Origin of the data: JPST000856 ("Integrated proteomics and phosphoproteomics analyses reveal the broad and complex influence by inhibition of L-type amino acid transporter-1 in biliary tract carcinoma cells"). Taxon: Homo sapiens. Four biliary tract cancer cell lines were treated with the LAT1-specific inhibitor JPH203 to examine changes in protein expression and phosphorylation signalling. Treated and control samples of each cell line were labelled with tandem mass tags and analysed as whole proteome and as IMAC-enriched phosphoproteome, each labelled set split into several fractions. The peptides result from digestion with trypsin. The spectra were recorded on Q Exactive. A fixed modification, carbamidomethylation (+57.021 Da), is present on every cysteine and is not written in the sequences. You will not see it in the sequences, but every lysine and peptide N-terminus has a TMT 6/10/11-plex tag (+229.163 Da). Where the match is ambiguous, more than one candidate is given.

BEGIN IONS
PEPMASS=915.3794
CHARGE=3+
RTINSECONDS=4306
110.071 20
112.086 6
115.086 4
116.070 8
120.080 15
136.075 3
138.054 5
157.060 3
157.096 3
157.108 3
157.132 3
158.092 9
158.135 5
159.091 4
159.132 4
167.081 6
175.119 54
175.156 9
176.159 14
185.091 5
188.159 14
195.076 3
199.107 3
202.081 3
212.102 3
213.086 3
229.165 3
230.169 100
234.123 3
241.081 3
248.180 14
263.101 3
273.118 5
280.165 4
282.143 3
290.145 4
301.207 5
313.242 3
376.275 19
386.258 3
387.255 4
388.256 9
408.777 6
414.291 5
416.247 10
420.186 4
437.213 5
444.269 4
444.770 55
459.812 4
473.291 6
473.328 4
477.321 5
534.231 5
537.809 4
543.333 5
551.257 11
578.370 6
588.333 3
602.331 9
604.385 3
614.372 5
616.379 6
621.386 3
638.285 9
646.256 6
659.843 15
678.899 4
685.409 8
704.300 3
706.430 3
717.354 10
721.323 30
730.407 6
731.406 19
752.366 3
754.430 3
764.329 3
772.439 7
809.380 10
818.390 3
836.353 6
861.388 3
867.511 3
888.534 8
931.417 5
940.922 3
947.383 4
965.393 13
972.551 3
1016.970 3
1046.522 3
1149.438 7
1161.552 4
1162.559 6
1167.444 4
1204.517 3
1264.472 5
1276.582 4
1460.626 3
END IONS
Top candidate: WKDWEDDS(+79.97)DEDM(+15.99)SNFDR (98%)
Modifications: phosphorylation on S8 and oxidation on M12
Formula: C108[13C]8H165N26[15N]2O45PS
Precursor error: +0.5 ppm
Bonds covered: 12 of 16
Protein: Prostaglandin E synthase 3 (PTGES3, Q15185)
Location: 106-122
Organism: Homo sapiens
Neutral mass: 2743.116 Da
Cleavage: one end was not made by the enzyme
Stretches of unproven order: S8-M12
Marked peaks:
tag ion	230.169
b(3)^2+	444.770
y(1)	175.119
y(6)-64	721.323
b(6)^2+	659.843
imm(F)	120.080
y(8)-64	965.393
y(4)	551.257
b(9)-98^2+	809.380
b(1)	416.247
b(7)^2+	717.354
b(5)^2+	602.331
a(1)	388.256
y(1)-17	158.092
y(5)	638.285
b(3)	888.534
imm(R-17)	112.086
y(7)-64	836.353
y(2)-17	273.118
y(4)-17	534.231
b(11)-98^2+	931.417
y(3)	437.213
imm(W)	159.091
b(4)^2+	537.809
b(2)^2+	387.255
y(2)	290.145
y(3)-17	420.186
y(1)-18	157.108